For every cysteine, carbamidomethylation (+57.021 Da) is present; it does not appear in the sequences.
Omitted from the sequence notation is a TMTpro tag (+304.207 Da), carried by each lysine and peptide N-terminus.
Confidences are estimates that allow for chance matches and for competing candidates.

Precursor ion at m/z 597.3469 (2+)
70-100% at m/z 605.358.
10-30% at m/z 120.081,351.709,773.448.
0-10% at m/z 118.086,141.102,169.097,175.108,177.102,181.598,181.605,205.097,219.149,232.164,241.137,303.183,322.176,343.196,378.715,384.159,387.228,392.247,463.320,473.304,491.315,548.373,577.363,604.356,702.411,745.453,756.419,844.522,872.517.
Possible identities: {"SVNPAVFGV": "99%"}
Molecular formula: C49[13C]7H89N11[15N]2O15 | Species: Mus musculus | Observed mass: 1192.679 Da
Peak identities: {"y1": 118.086, "imm F": 120.081, "int PA-CO": 141.102, "int PA": 169.097, "y2": 175.108, "int FG-CO": 177.102, "int FG": 205.097, "y3": 322.176, "b1": 392.247, "a2": 463.320, "b2-H2O": 473.304, "b2": 491.315, "a3": 577.363, "b3": 605.358, "b4": 702.411, "a5": 745.453, "b5-NH3": 756.419, "b5": 773.448, "a6": 844.522, "b6": 872.517}

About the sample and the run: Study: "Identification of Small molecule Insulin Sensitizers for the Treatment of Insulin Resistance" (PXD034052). Biological source: Mus musculus. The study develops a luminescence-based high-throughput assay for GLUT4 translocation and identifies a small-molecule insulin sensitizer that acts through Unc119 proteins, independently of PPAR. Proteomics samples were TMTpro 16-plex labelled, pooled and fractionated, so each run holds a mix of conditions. The protein sample was treated with trypsin for digestion. MS2 spectra: HCD, acquired on Orbitrap Eclipse.